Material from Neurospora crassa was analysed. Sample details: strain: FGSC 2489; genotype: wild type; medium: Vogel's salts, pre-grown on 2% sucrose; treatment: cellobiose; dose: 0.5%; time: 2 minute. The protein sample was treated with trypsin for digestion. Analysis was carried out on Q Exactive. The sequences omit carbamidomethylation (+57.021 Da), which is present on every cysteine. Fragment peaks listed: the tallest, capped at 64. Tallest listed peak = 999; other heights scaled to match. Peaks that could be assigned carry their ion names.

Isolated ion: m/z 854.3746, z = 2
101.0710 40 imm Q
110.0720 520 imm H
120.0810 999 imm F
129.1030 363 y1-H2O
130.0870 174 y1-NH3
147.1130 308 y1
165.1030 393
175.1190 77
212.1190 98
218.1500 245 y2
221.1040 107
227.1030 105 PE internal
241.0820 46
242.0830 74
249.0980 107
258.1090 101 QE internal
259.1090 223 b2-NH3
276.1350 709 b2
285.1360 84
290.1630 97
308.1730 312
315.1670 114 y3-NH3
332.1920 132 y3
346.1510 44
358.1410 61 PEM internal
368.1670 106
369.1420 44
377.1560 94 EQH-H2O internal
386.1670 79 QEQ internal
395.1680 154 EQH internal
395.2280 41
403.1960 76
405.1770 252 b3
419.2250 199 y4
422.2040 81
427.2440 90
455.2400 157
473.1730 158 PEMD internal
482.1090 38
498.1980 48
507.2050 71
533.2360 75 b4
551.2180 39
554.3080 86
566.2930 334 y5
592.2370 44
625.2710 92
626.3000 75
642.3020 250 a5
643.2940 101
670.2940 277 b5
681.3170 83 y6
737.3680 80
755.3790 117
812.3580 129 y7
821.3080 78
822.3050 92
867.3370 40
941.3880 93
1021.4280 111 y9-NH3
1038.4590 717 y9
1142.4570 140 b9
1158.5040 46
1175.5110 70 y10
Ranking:
1. FQEQHPEMDFSNAK [high]
Molecular formula: C74H106N20O25S; Theoretical neutral mass: 1706.7359 Da; Bond coverage: 11 of 13; From protein: Nuclear movement protein nudC (NCU02588, V5IQG2); Protein positions: 176-189; Precursor neutral mass: 1706.735 Da; Order taken from the database: F1-Q2, P6-E7